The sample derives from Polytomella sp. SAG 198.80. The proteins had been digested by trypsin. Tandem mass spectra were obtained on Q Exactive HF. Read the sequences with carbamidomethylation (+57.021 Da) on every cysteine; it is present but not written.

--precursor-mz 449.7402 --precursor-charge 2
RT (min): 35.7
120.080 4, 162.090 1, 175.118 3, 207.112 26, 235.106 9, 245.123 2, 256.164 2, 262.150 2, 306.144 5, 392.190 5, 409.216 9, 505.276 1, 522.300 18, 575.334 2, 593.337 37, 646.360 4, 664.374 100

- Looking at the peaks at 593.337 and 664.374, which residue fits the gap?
  The spacing of 71.037 matches alanine (A), whose residue mass is 71.037.

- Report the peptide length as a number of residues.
  8 residues long.

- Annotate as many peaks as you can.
  664.374 = y6, 593.337 = y5, 207.112 = a2, 522.300 = y4, 409.216 = y3, 235.106 = b2, 392.190 = y3-NH3, 306.144 = b3, 646.360 = y6-H2O, 120.080 = F immonium, 175.118 = y1, 245.123 = y2-NH3, 256.164 = internal AAL, 262.150 = y2, 505.276 = y4-NH3

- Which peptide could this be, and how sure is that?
  1. SFAALFSR [0.99]